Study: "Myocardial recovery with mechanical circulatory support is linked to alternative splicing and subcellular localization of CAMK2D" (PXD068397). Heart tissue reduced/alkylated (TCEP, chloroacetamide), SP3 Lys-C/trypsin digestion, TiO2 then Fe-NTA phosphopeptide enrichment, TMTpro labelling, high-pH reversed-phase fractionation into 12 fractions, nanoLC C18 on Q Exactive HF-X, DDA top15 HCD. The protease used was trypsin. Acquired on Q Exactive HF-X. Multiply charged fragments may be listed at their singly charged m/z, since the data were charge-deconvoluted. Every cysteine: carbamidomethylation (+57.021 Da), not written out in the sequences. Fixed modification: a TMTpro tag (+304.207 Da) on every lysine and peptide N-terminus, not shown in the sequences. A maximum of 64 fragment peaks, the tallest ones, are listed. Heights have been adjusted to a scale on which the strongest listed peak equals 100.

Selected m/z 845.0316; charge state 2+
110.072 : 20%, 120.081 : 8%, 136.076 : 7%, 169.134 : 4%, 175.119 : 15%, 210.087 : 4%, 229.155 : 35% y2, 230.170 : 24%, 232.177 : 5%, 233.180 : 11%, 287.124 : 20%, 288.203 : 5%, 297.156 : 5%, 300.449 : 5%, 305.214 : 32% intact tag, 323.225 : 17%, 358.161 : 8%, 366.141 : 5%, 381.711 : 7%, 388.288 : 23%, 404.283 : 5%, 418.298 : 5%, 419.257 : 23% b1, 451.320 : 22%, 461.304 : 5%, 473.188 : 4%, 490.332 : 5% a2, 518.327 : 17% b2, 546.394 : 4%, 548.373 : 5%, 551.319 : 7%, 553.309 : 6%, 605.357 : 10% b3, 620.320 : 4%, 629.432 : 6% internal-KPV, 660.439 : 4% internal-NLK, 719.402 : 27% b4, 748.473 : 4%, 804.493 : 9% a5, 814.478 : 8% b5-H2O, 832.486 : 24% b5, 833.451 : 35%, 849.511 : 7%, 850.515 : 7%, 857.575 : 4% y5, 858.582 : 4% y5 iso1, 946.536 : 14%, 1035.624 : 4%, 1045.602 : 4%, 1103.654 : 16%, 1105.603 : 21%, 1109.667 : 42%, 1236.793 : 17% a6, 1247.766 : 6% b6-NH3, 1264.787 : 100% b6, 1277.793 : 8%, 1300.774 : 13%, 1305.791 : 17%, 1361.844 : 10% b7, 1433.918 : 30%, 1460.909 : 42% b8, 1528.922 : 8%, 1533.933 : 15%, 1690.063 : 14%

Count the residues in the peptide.
Length: 10 residues.

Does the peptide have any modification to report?
No reportable modification.

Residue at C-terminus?
Leucine or isoleucine, symbol L/I.

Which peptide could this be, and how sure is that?
NVSNLKPVPL
Assignment confidence: near certain

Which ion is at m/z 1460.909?
The peak at m/z 1460.909 is the ion b8, which here means the first 8 residues (NVSNLKPV), charge 1+.

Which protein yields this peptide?
Saccharopine dehydrogenase-like oxidoreductase (SCCPDH, Q8NBX0), residues 215 to 224.

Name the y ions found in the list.
y2 and y5.